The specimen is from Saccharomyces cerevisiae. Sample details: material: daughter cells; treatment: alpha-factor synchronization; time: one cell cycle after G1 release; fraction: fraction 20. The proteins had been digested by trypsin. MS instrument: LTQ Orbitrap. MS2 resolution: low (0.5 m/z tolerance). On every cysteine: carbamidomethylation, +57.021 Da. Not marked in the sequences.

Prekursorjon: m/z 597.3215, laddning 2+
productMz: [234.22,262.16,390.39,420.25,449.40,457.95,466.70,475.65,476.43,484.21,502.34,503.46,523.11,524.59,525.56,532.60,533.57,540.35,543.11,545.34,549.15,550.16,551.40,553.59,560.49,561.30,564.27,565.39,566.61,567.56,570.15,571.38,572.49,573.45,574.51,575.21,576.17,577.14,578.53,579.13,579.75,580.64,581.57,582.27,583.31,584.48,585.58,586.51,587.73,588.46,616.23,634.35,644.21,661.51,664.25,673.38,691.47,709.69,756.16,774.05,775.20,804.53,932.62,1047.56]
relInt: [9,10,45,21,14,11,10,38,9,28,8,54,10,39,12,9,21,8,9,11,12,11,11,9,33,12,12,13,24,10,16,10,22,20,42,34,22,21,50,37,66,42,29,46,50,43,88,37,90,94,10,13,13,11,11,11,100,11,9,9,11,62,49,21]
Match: NFQIGTICIK
Confidence: 0.99
Modified residues: only the fixed ones; Monoisotopic mass: 1192.6274 Da; Mass error: +0.9 ppm; Share of listed intensity explained: 32%; Cleavages seen: 7 of 9; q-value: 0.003; Protein match: Inhibitory regulator protein BUD2/CLA2 (BUD2, P33314); Position in protein: 451-460
Labelled peaks: 691.47: y6, 588.46: precursor-H2O^2+, 804.53: y7, 503.46: b4, 932.62: y8, 390.39: b3, 560.49: b5, 420.25: y3, 533.57: y4, 1047.56: b9, 634.35: y5, 561.30: b5 iso1, 661.51: b6, 262.16: b2, 234.22: a2